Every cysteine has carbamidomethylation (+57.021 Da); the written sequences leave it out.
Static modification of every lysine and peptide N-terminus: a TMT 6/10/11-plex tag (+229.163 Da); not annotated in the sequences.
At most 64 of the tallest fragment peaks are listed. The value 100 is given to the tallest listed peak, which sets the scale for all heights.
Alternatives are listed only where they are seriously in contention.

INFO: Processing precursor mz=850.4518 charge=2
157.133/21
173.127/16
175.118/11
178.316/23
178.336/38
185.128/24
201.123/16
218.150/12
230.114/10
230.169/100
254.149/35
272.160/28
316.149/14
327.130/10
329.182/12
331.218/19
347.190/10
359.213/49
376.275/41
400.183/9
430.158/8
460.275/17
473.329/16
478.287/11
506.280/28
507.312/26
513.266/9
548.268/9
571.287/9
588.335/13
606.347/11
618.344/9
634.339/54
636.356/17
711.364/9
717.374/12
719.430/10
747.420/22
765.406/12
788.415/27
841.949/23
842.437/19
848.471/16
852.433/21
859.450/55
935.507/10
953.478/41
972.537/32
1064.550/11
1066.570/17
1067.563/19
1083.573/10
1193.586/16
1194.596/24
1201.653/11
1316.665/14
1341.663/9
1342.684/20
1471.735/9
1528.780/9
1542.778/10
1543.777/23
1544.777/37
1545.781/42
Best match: EFQLTSEEMK (99%)
Chemical formula: C69[13C]8H124N14[15N]2O24S
Precursor error: -0.8 ppm
Intensity explained: 44%
Cleavages seen: 9 of 9
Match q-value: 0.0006
Order not shown by the fragments: none
Explained peaks: 230.169 (intact tag), 331.218 (a1), 359.213 (b1), 376.275 (y1), 478.287 (a2), 506.280 (b2), 507.312 (y2), 606.347 (a3), 618.344 (y3-18), 634.339 (b3), 636.356 (y3), 719.430 (a4), 747.420 (b4), 765.406 (y4), 841.949 (prec-17(2+)), 848.471 (b5), 852.433 (y5), 935.507 (b6), 953.478 (y6), 1064.550 (b7), 1066.570 (y7), 1193.586 (b8), 1194.596 (b8 iso1)

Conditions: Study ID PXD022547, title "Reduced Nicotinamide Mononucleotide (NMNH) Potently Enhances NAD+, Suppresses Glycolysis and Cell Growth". The sample was taken from Homo sapiens. Recorded for this sample: material: cultured cells. The peptides result from digestion with trypsin. Acquisition: HCD on Orbitrap Fusion Lumos.